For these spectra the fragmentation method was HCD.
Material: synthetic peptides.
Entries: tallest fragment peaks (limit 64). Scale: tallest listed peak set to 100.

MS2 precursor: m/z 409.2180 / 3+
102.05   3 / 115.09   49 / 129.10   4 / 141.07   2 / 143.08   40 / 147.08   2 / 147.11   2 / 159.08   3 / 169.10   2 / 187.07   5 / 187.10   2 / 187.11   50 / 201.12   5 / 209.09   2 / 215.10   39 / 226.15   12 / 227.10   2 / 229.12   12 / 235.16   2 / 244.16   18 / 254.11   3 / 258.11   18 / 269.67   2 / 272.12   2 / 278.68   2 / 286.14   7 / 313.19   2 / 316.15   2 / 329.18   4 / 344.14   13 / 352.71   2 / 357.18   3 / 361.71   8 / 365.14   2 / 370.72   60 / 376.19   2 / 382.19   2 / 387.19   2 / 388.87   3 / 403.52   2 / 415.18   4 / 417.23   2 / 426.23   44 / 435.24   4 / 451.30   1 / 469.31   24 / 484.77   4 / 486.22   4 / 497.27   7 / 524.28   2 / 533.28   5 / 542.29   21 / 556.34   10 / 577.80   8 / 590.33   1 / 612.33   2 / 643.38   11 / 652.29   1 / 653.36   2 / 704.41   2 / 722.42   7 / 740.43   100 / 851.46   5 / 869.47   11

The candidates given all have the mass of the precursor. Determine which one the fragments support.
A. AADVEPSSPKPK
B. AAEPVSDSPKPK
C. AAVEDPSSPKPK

Chosen: A (AADVEPSSPKPK). Tally of matched b and y ions: 18 for A, 10 for B and 13 for C.

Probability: 0.99
Interpreted peaks: 102.05 = imm. E | 115.09 = a(2) | 129.10 = y(1)-H2O | 143.08 = b(2) | 147.11 = y(1) | 159.08 = internal AD-CO | 187.07 = internal AD | 187.11 = internal DV-CO | 201.12 = internal VE-CO | 209.09 = internal EP-H2O | 215.10 = internal DV | 226.15 = y(2)-H2O | 227.10 = internal EP | 229.12 = internal VE | 235.16 = y(4)^2 | 244.16 = y(2) | 254.11 = internal PSS-H2O | 258.11 = b(3) | 269.67 = y(5)-H2O^2 | 272.12 = internal PSS | 278.68 = y(5)^2 | 286.14 = internal ADV | 313.19 = y(6)-H2O^2 | 329.18 = a(4) | 344.14 = internal DVE | 357.18 = b(4) | 361.71 = y(7)-H2O^2 | 370.72 = y(7)^2 | 415.18 = internal ADVE | 426.23 = y(8)-H2O^2 | 435.24 = y(8)^2 | 451.30 = y(4)-H2O | 469.31 = y(4) | 484.77 = y(9)^2 | 486.22 = b(5) | 497.27 = internal PSSPK | 533.28 = y(10)-H2O^2 | 542.29 = y(10)^2 | 556.34 = y(5) | 577.80 = y(11)^2 | 643.38 = y(6) | 652.29 = b(7)-H2O | 722.42 = y(7)-H2O | 740.43 = y(7) | 851.46 = y(8)-H2O | 869.47 = y(8)